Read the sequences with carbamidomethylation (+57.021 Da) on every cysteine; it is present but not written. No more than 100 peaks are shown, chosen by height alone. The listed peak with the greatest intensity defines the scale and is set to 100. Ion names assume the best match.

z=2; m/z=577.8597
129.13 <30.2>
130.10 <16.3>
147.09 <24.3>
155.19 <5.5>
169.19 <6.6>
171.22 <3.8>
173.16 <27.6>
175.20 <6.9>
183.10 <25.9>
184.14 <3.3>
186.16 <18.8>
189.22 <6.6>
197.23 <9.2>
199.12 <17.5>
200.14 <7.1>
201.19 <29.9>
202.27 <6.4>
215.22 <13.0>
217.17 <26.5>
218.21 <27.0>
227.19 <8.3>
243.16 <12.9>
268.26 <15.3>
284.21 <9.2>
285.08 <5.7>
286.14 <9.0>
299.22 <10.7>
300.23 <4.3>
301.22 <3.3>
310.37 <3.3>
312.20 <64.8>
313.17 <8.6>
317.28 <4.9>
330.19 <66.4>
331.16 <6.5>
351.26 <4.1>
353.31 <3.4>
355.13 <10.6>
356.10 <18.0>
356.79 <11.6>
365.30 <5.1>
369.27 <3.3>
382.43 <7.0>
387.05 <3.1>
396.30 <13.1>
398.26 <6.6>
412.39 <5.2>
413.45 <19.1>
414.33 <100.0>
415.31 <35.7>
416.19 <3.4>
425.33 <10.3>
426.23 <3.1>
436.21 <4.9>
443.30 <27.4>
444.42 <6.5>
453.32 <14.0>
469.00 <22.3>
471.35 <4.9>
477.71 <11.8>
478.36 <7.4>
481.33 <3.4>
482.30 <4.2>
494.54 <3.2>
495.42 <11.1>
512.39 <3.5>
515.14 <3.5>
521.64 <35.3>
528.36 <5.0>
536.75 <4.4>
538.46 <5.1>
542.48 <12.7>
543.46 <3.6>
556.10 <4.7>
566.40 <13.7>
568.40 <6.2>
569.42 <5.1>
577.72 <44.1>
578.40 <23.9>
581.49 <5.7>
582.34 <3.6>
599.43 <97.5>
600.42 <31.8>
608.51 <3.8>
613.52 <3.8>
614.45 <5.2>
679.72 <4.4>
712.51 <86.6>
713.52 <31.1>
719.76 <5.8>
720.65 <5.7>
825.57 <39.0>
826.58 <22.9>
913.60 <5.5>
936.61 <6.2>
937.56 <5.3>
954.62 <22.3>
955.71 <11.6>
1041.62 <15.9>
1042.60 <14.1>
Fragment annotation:
129.13  y1-H2O
147.09  y1
173.16  a2
183.10  b2-H2O
201.19  b2
218.21  y2
299.22  y3-H2O
312.20  b3-H2O
317.28  y3
330.19  b3
356.79  y7 2+
396.30  y4-H2O
413.45  y8 2+
414.33  y4
415.31  y4 iso1
425.33  b4-H2O
426.23  b4-H2O iso1
443.30  b4
444.42  b4 iso1
521.64  y10 2+
528.36  a5
538.46  b5-H2O
542.48  y5
543.46  y5 iso1
599.43  y6
600.42  y6 iso1
613.52  b6
712.51  y7
713.52  y7 iso1
825.57  y8
826.58  y8 iso1
936.61  y9-H2O
954.62  y9
955.71  y9 iso1
1041.62  y10
Peptide: LSELLGKPVAK
Assignment confidence: near certain
Next best: none
Mods: none; Elemental formula: C53H95N13O15; Monoisotopic mass: 1153.7071 Da; Bonds covered: 10 of 10; Stretches of unproven order: none

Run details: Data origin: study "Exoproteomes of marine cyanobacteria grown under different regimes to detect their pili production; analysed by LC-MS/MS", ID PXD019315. Material from Synechococcus sp. was analysed. Experimental condition: strain: WH7803; genotype: wild type; medium: ASW medium. Protease: trypsin. The spectra come from Orbitrap Fusion, and fragmentation was by HCD. Expect fragment mass errors of up to 0.5 m/z.